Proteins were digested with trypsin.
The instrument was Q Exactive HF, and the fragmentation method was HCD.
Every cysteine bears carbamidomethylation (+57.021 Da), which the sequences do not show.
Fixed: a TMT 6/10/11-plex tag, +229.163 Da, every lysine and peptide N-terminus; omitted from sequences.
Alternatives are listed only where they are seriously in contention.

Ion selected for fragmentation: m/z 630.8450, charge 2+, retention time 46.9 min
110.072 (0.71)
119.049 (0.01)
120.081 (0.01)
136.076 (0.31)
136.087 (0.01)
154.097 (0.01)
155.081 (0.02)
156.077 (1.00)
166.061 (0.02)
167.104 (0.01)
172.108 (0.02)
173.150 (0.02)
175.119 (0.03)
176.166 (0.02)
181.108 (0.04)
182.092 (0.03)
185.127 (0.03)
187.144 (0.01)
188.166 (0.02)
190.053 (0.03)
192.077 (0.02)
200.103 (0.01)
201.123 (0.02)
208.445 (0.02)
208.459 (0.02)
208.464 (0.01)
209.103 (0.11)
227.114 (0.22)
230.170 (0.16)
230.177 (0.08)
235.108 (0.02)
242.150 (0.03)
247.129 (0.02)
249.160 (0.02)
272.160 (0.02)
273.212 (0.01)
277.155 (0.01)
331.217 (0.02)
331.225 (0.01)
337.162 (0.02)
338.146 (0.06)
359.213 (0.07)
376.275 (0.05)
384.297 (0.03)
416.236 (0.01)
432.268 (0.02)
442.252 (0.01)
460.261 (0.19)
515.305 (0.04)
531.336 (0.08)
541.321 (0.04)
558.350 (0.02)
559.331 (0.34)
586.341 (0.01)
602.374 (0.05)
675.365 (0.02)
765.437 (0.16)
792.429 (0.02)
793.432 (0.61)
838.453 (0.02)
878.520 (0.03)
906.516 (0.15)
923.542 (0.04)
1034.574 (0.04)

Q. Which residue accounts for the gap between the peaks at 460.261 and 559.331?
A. Between the peaks lies a gap of 99.070, matching valine (V), for which the residue mass is 99.068.

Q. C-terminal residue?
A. Histidine (H).

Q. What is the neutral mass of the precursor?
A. Subtract 1.00728 from the m/z and multiply the result by 2: 1259.675 Da.

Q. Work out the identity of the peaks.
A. 156.077 y1; 110.072 H immonium; 793.432 b5; 559.331 b3; 136.076 Y immonium; 227.114 y2; 460.261 b2; 765.437 a5; 230.170 whole tag; 906.516 b6; 209.103 y2-H2O; 531.336 a3; 359.213 b1; 338.146 y3-NH3; 1034.574 b7; 541.321 b3-H2O; 242.150 internal LQ; 878.520 a6; 331.217 a1; 432.268 a2; 337.162 y3-H2O; 249.160 internal YL-CO; 235.108 internal AY; 272.160 internal TVA; 172.108 internal QA-CO; 201.123 internal TV; 277.155 internal YL; 442.252 b2-H2O; 200.103 internal QA

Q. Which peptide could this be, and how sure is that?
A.
#1 ETVAYLQAH (99%)

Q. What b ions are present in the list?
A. b1, b2, b3, b5, b6 and b7.

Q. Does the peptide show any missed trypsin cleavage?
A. Zero.

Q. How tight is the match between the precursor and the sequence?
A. We calculate m/z 630.8429, so the error is +3.3 ppm.

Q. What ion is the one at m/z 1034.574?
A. The signal at m/z 1034.574 corresponds to b7, namely the first 7 residues (ETVAYLQ), charge 1+.